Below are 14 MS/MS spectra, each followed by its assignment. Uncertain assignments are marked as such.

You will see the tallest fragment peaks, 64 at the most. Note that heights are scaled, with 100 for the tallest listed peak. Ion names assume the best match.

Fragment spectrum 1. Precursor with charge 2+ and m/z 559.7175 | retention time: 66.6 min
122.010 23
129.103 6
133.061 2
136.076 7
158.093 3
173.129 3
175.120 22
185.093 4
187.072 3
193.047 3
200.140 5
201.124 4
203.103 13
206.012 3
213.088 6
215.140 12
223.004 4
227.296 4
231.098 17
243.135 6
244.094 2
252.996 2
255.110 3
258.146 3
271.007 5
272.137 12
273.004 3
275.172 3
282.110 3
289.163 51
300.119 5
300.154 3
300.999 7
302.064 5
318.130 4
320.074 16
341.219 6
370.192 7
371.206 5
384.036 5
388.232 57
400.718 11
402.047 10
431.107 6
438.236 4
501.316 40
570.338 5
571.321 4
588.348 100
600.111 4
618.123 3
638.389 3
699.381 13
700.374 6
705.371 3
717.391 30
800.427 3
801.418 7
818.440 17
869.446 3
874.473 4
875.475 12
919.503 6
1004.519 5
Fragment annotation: 175.120 [y1], 289.163 [y2], 388.232 [y3], 501.316 [y4], 588.348 [y5], 717.391 [y6], 818.440 [y7], 300.999 [b2], 402.047 [b3], 618.123 [b5], 158.093 [y1-NH3], 272.137 [y2-NH3], 371.206 [y3-NH3], 570.338 [y5-H2O], 571.321 [y5-NH3], 699.381 [y6-H2O], 800.427 [y7-H2O], 801.418 [y7-NH3], 400.718 [y7-H2O^2], 384.036 [b3-H2O], 600.111 [b5-H2O], 122.010 [a1], 273.004 [a2], 173.129 [int(SL-CO)], 201.124 [int(SL)], 203.103 [int(TE-CO)], 213.088 [int(TE-H2O)], 231.098 [int(TE)], 300.119 [int(TES-H2O)], 318.130 [int(TES)]
Best candidate: C[Methylthio]C[Trioxidation]TESLVNR
Est. probability: 90%

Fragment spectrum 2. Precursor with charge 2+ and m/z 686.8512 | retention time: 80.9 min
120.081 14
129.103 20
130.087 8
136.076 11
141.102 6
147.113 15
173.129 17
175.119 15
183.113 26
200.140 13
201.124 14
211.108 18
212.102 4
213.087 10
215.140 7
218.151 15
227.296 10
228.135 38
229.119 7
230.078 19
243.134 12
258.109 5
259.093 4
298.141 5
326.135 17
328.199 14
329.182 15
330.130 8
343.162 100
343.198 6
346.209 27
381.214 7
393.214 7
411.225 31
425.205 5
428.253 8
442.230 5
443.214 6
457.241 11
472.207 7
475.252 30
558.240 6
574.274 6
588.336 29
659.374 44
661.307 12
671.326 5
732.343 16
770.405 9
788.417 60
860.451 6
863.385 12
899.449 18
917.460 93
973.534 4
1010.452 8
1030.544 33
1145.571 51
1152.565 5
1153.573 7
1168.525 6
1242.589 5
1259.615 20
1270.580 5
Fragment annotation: 147.113 [y1], 218.151 [y2], 346.209 [y3], 475.252 [y4], 588.336 [y5], 659.374 [y6], 788.417 [y7], 917.460 [y8], 1030.544 [y9], 1145.571 [y10], 1259.615 [y11], 228.135 [b2], 343.162 [b3], 129.103 [y1-H2O], 130.087 [y1-NH3], 201.124 [y2-NH3], 328.199 [y3-H2O], 329.182 [y3-NH3], 457.241 [y4-H2O], 770.405 [y7-H2O], 899.449 [y8-H2O], 1242.589 [y11-NH3], 211.108 [b2-NH3], 326.135 [b3-NH3], 200.140 [a2], 215.140 [int(LE-CO)], 229.119 [int(DL)], 230.078 [int(ND)], 243.134 [int(LE)], 258.109 [int(Q[Deamidated]Q)], 259.093 [int(EE)], 330.130 [int(EEA)], 442.230 [int(ALQ[Deamidated]Q)], 443.214 [int(LEEA)], 472.207 [int(NDLE)]
Best candidate: LNDLEEALQ[Deamidated]QAK
Est. probability: 99%

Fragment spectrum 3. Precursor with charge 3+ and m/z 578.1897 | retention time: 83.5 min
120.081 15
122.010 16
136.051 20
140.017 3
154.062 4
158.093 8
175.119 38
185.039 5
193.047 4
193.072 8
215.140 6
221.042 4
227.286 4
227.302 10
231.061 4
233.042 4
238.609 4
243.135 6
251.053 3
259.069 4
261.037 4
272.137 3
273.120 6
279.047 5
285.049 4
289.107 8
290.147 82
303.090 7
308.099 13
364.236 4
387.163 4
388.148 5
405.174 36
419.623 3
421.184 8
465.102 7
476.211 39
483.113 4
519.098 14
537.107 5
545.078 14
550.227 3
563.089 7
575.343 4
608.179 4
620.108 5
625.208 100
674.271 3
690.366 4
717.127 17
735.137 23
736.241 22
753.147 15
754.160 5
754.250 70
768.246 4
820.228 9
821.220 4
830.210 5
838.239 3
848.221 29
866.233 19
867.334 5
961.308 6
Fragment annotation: 175.119 [y1], 290.147 [y2], 405.174 [y3], 476.211 [y4], 238.609 [y4^2], 625.208 [y5], 754.250 [y6], 867.334 [y7], 279.047 [b2], 753.147 [b6], 866.233 [b7], 158.093 [y1-NH3], 272.137 [y2-H2O], 273.120 [y2-NH3], 387.163 [y3-H2O], 388.148 [y3-NH3], 608.179 [y5-NH3], 736.241 [y6-H2O], 261.037 [b2-H2O], 563.089 [b4-H2O], 620.108 [b5-H2O], 735.137 [b6-H2O], 848.221 [b7-H2O], 961.308 [b8-H2O], 251.053 [a2], 838.239 [a7], 193.047 [int(C[Methylthio]A-CO)], 215.140 [int(LE-CO)], 221.042 [int(C[Methylthio]A)], 231.061 [int(DD)], 243.135 [int(LE)]
Best candidate: EC[Methylthio]C[Methylthio]H[Oxidation]GDLLEC[Methylthio]ADDR
Est. probability: 75%

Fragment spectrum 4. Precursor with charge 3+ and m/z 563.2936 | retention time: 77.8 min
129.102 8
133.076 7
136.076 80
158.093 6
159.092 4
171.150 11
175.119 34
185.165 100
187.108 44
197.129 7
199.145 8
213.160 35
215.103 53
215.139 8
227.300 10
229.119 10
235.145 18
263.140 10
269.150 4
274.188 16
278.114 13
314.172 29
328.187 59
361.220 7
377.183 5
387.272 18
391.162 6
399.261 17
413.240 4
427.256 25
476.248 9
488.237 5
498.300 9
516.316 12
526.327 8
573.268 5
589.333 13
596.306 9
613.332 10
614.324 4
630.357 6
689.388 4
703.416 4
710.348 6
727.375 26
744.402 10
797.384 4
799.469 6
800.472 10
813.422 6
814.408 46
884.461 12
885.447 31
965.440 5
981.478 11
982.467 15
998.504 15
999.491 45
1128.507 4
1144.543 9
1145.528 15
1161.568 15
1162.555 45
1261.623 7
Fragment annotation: no assignments
Best candidate: no confident match

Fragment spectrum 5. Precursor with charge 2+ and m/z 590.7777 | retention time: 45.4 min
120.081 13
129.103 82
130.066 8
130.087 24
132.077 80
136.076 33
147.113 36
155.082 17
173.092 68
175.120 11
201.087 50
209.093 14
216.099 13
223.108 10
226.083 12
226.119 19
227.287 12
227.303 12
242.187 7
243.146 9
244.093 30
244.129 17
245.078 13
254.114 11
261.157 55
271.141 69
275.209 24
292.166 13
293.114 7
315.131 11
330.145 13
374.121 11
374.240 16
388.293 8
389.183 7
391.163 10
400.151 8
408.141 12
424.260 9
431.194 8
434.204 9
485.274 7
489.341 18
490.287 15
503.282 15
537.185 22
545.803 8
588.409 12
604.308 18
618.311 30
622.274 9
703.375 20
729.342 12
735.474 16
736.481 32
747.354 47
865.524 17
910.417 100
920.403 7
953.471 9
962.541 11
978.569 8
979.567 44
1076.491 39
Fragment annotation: 147.113 [y1], 261.157 [y2], 374.240 [y3], 503.282 [y4], 618.311 [y5], 747.354 [y6], 910.417 [y7], 271.141 [b2], 434.204 [b3], 920.403 [b7], 129.103 [y1-H2O], 130.087 [y1-NH3], 244.129 [y2-NH3], 485.274 [y4-H2O], 729.342 [y6-H2O], 254.114 [b2-NH3], 243.146 [a2], 374.121 [int(EDE)], 408.141 [int(YED)], 537.185 [int(YEDE)], 136.076 [Y immonium]
Best candidate: [Formyl]-NKYEDEINK
Est. probability: 60%
Runners-up: NK[Formyl]YEDEINK (prob. 30%)
Too few site-determining ions to place the modification firmly.

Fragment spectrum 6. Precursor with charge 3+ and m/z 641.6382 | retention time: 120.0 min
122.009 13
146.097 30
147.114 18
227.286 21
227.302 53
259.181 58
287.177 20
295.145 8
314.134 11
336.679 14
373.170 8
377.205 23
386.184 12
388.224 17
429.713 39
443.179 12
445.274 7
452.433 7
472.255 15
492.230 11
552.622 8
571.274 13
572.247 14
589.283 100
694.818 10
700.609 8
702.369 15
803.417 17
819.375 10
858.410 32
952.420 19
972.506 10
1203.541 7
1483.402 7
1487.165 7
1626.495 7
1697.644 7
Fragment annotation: 147.114 [y1], 377.205 [y3], 492.230 [y4], 589.283 [y5], 295.145 [y5^2], 702.369 [y6], 803.417 [y7], 952.420 [y8], 694.818 [y12^2], 287.177 [b2], 388.224 [b3], 336.679 [b5^2], 858.410 [b7], 429.713 [b7^2], 571.274 [y5-H2O], 1203.541 [b10-H2O], 259.181 [a2], 314.134 [int(PDT)], 386.184 [int(TFH)], 443.179 [int(PDTE)]
Best candidate: [Delta:H(2)C(2)]-LFTFHADIC[Methylthio]TLPDTEK
Est. probability: 85%

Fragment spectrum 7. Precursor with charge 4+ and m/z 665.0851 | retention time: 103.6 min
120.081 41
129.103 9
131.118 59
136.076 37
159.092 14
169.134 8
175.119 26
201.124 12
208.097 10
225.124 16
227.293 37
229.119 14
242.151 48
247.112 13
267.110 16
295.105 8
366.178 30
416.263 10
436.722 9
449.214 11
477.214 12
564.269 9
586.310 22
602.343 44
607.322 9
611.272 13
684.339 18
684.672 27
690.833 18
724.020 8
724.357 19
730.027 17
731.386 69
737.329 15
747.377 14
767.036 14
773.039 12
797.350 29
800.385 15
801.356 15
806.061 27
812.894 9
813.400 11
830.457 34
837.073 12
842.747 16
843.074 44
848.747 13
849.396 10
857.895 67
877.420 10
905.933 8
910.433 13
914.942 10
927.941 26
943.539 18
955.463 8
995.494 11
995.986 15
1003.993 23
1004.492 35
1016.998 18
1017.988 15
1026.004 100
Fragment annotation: 175.119 [y1], 416.263 [y3], 602.343 [y4], 731.386 [y5], 830.457 [y6], 943.539 [y7], 690.833 [y11^2], 747.377 [y12^2], 812.894 [y13^2], 877.420 [y14^2], 927.941 [y15^2], 1026.004 [y17^2], 730.027 [y18^3], 773.039 [y19^3], 806.061 [y20^3], 848.747 [y21^3], 242.151 [b2], 607.322 [b5], 857.895 [b15^2], 1016.998 [y17-H2O^2], 225.124 [b2-NH3], 849.396 [b15-NH3^2], 905.933 [b16-NH3^2], 955.463 [b17-NH3^2], 201.124 [int(VT)], 229.119 [int(VE)], 267.110 [int(EH)], 366.178 [int(VEH)], 159.092 [W immonium], 813.400 [y13^2 iso1]
Best candidate: LQVEHPVTEMIVGQDLVEWQIR and a potassium ion in place of a proton (+37.956 Da), position not fixed by the fragments
Est. probability: 90%

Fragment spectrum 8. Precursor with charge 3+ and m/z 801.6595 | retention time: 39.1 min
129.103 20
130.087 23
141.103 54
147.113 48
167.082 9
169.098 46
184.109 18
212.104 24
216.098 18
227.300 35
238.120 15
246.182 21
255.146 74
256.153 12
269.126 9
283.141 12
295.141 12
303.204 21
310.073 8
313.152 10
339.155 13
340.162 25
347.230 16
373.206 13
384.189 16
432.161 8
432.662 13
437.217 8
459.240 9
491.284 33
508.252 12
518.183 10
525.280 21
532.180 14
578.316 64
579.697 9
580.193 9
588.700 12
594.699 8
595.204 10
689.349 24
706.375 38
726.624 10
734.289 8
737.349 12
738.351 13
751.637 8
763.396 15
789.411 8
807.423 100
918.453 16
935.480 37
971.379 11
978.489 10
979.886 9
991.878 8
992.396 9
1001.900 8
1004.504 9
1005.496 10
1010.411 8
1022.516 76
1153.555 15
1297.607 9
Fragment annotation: 147.113 [y1], 246.182 [y2], 347.230 [y3], 491.284 [y5], 578.316 [y6], 706.375 [y7], 807.423 [y8], 935.480 [y9], 1022.516 [y10], 1153.555 [y11], 1297.607 [y13], 169.098 [b2], 283.141 [b3], 384.189 [b4], 129.103 [y1-H2O], 130.087 [y1-NH3], 689.349 [y7-NH3], 789.411 [y8-H2O], 918.453 [y9-NH3], 459.240 [y9-H2O^2], 1004.504 [y10-H2O], 1005.496 [y10-NH3], 141.103 [a2], 255.146 [a3], 184.109 [int(PN-CO)], 212.104 [int(PN)], 216.098 [int(NT)], 295.141 [int(PNT-H2O)], 313.152 [int(PNT)]
Best candidate: APNTPASGANGDGSMSQTQSGSTVK + an iron(III) ion in place of three protons (+52.911 Da) (site open)
Est. probability: 90%

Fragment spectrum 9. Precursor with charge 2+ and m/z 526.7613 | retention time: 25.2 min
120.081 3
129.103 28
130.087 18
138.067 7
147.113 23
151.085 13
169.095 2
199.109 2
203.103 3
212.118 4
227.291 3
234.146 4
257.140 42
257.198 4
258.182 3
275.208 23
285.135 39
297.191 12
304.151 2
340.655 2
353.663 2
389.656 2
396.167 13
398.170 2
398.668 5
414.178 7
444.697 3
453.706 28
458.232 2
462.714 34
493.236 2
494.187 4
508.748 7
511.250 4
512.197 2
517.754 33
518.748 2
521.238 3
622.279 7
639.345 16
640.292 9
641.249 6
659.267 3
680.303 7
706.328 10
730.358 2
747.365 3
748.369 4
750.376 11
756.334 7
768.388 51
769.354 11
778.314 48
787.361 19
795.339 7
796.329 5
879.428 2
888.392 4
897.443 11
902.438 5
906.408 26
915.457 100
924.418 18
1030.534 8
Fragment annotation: no assignments
Best candidate: no reliable match

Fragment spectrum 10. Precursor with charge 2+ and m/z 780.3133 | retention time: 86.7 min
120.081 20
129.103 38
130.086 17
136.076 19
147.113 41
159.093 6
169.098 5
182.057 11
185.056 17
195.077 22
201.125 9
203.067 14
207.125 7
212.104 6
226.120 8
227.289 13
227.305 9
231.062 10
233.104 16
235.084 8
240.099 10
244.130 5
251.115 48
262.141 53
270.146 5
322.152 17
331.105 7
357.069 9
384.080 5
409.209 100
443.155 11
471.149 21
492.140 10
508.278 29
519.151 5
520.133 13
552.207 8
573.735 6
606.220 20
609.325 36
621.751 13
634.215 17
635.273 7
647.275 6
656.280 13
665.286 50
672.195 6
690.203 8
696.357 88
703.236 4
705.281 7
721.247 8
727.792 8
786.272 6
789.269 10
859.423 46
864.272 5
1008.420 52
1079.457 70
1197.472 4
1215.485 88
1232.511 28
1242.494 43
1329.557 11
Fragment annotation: 147.113 [y1], 262.141 [y2], 409.209 [y3], 508.278 [y4], 609.325 [y5], 696.357 [y6], 859.423 [y7], 1008.420 [y8], 1079.457 [y9], 1232.511 [y10], 1329.557 [y11], 665.286 [y11^2], 231.062 [b2], 552.207 [b5], 864.272 [b7], 129.103 [y1-H2O], 130.086 [y1-NH3], 244.130 [y2-H2O], 1215.485 [y10-NH3], 656.280 [y11-H2O^2], 203.067 [a2], 201.125 [int(TV)], 251.115 [int(PH[Oxidation])], 322.152 [int(PH[Oxidation]A)], 471.149 [int(PH[Oxidation]AC[Methylthio])], 634.215 [int(PH[Oxidation]AC[Methylthio]Y)], 721.247 [int(PH[Oxidation]AC[Methylthio]YS)], 120.081 [F immonium], 136.076 [Y immonium]
Best candidate: DDPH[Oxidation]AC[Methylthio]YSTVFDK
Est. probability: 75%

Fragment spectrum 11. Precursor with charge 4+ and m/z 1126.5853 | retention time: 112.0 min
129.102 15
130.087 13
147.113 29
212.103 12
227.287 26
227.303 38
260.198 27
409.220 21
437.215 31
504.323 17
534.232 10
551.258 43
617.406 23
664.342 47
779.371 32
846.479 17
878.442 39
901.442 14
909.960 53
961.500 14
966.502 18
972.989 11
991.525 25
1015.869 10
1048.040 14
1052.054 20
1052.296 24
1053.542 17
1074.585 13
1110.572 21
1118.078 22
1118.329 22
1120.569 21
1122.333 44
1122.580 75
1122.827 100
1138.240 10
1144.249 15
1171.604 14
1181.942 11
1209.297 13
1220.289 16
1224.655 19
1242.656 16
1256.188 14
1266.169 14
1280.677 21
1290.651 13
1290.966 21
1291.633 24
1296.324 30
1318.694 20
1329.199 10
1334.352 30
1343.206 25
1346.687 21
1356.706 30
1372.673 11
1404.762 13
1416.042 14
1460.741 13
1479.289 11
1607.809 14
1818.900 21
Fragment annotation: 147.113 [y1], 260.198 [y2], 504.323 [y4], 617.406 [y5], 846.479 [y7], 961.500 [y8], 1074.585 [y9], 1460.741 [y13], 1607.809 [y14], 1818.900 [y16], 909.960 [y16^2], 1404.762 [y25^2], 1171.604 [y31^3], 1209.297 [y32^3], 437.215 [b4], 551.258 [b5], 664.342 [b6], 779.371 [b7], 878.442 [b8], 991.525 [b9], 1120.569 [b10], 1291.633 [b12], 1343.206 [b24^2], 129.102 [y1-H2O], 130.087 [y1-NH3], 901.442 [y16-NH3^2], 534.232 [b5-NH3], 1266.169 [b23-NH3^2], 409.220 [a4], 1122.333 [precursor-NH3^4], 212.103 [int(PN)], 1122.580 [precursor-NH3^4 iso1], 1122.827 [precursor-NH3^4 iso2]
Best candidate: LGEHNIDVLEGNEQFINAAK[Dimethyl]IITHPNFNGNTLDNDIMLIK
Est. probability: 75%

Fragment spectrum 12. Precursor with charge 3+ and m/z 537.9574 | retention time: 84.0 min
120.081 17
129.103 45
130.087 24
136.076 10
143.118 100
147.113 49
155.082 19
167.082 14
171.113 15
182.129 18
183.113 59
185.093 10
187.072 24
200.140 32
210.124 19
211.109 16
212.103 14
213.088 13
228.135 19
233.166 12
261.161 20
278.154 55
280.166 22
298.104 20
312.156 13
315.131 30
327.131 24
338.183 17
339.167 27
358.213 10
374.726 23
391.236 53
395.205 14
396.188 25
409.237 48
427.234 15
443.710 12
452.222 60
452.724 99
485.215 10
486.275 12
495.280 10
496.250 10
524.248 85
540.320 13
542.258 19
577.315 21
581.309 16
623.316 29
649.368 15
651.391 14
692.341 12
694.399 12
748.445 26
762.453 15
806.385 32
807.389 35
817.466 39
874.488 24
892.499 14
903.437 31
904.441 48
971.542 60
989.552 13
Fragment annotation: 147.113 [y1], 278.154 [y2], 391.236 [y3], 651.391 [y5], 748.445 [y6], 374.726 [y6^2], 817.466 [y7], 409.237 [y7^2], 874.488 [y8], 971.542 [y9], 486.275 [y9^2], 228.135 [b2], 542.258 [b5], 129.103 [y1-H2O], 130.087 [y1-NH3], 210.124 [b2-H2O], 211.109 [b2-NH3], 338.183 [b3-H2O], 339.167 [b3-NH3], 395.205 [b4-H2O], 396.188 [b4-NH3], 524.248 [b5-H2O], 623.316 [b6-H2O], 200.140 [a2], 155.082 [int(PG)], 167.082 [int(S[Dehydrated]P)], 187.072 [int(GE)], 233.166 [int(IF-CO)], 261.161 [int(IF)], 280.166 [int(S[Dehydrated]PI)], 315.131 [int(QGE)], 358.213 [int(PIF)], 427.234 [int(S[Dehydrated]PIF)], 581.309 [int(PGS[Dehydrated]PIF)], 120.081 [F immonium]
Best candidate: QVQGEVPGS[Dehydrated]PIFIMK
Est. probability: 90%

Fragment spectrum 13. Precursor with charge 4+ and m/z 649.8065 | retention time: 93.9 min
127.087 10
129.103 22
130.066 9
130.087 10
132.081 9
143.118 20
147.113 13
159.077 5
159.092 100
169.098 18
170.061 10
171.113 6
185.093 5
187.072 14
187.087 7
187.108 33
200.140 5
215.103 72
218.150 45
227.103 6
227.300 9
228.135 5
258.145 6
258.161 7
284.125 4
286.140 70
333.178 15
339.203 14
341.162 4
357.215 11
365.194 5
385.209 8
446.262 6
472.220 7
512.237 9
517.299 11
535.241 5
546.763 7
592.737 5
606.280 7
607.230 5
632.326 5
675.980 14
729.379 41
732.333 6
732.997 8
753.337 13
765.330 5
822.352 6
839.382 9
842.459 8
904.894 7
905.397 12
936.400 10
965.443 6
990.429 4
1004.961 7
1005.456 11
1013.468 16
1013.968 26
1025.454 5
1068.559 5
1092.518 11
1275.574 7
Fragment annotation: 147.113 [y1], 218.150 [y2], 333.178 [y3], 446.262 [y4], 517.299 [y5], 632.326 [y6], 729.379 [y7], 365.194 [y7^2], 842.459 [y8], 1068.559 [y10], 1013.468 [y19^2], 675.980 [y19^3], 215.103 [b2], 286.140 [b3], 385.209 [b4], 129.103 [y1-H2O], 130.087 [y1-NH3], 200.140 [y2-H2O], 1004.961 [y19-NH3^2], 187.108 [a2], 258.145 [a3], 357.215 [a4], 143.118 [int(AV-CO)], 159.077 [int(AS)], 171.113 [int(AV)], 187.072 [int(DA)], 227.103 [int(PE)], 284.125 [int(PDA)], 341.162 [int(WPG)], 472.220 [int(DAVW)], 512.237 [int(PDALD)], 535.241 [int(PGWGH)], 606.280 [int(PGWGHA)], 159.092 [W immonium], 1005.456 [y19-NH3^2 iso1], 1013.968 [y19^2 iso1]
Best candidate: VDAVWPGWGHASENPELPDALDAK, carrying a sodium ion in place of a proton (+21.982 Da) at an undetermined site
Est. probability: 90%

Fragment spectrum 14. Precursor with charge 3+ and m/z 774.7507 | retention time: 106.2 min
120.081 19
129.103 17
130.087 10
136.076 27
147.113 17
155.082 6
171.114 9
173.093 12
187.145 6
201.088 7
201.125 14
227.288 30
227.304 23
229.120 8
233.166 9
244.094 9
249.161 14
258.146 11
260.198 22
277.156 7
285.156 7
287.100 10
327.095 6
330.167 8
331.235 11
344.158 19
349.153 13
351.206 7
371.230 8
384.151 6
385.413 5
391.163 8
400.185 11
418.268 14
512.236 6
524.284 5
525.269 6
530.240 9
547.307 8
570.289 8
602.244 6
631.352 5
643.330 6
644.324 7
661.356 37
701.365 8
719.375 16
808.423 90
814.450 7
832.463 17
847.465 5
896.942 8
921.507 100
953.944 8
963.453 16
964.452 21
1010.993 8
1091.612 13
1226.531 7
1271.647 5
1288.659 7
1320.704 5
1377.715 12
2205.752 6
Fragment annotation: 147.113 [y1], 260.198 [y2], 331.235 [y3], 418.268 [y4], 547.307 [y5], 661.356 [y6], 808.423 [y7], 921.507 [y8], 1091.612 [y10], 1377.715 [y13], 277.156 [b2], 719.375 [b7], 832.463 [b8], 1288.659 [b13], 129.103 [y1-H2O], 130.087 [y1-NH3], 201.125 [y4-NH3^2], 644.324 [y6-NH3], 701.365 [b7-H2O], 814.450 [b8-H2O], 249.161 [a2], 171.114 [int(GI)], 244.094 [int(NE)], 258.146 [int(TVG)], 285.156 [int(IGN)], 287.100 [int(GNN[Deamidated])], 349.153 [int(YGQ)], 371.230 [int(TVGI)], 391.163 [int(FNE)], 400.185 [int(IGNN[Deamidated])], 120.081 [F immonium], 136.076 [Y immonium]
Best candidate: IYGQTVGIIGNN[Deamidated]GILFNESALK
Est. probability: 70%
Runners-up: IYGQTVGIIGN[Deamidated]NGILFNESALK (prob. 25%)
Too few site-determining ions to place the modification firmly.

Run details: Taxonomy: Arabidopsis thaliana. Conditions of this sample: strain: Col-0; material: seedlings, 7-day-old; extract: streptavidin pull-down of biotinylated proteins, on-bead trypsin digest. Digestion protease: trypsin. Fragmentation was carried out by HCD, with Orbitrap Exploris 480 as the instrument.